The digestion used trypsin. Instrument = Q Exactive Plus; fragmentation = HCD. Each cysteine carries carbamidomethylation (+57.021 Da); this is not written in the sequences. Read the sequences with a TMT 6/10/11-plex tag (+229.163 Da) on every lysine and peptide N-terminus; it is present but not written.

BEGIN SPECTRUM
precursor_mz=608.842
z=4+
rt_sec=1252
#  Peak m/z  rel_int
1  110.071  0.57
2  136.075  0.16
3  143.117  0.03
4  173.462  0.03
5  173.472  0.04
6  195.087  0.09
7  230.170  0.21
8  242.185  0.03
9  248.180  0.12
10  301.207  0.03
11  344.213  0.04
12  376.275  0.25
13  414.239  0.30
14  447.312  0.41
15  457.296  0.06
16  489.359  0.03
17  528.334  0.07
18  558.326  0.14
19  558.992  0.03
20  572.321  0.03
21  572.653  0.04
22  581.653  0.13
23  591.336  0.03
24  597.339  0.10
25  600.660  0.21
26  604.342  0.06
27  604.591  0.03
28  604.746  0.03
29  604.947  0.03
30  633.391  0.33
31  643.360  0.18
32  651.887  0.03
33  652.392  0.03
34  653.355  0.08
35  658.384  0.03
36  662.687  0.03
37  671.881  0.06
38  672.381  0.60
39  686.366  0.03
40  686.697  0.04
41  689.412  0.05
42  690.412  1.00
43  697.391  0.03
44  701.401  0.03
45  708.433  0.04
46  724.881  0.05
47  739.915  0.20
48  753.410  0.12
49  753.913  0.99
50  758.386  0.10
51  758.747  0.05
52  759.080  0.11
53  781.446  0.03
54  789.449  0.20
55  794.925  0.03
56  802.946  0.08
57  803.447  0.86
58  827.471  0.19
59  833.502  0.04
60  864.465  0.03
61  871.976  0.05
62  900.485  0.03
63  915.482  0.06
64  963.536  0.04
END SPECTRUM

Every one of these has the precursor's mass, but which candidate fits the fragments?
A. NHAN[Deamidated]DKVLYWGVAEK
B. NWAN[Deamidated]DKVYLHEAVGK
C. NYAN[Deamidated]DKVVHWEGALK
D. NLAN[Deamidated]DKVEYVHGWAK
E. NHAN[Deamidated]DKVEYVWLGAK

Answer: D, NLAN[Deamidated]DKVEYVHGWAK. Match counts for b and y ions: 4 for A, 4 for B, 5 for C, 23 for D and 5 for E.

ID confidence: confident, 99%
Interpreted peaks:
110.07  H immonium
136.08  Y immonium
195.09  int. HG
230.17  tag ion
344.21  b1
376.28  y1
414.24  y5(2+)
447.31  y2
457.30  b2
528.33  b3
558.33  b6(2+)
558.99  y10(3+)
581.65  b11(3+)
597.34  y11(3+)
600.66  b12(3+)
604.34  parent-H2O(4+)
604.59  parent-NH3(4+)
633.39  y3
643.36  b4
662.69  b13(3+)
672.38  b8(2+)
686.37  b14(3+)
686.70  b14(3+) isotope
690.41  y4
701.40  int. DKVE
753.91  b9(2+)
758.39  b5
803.45  b10(2+)
827.47  y5
871.98  b11(2+)
900.49  b12(2+)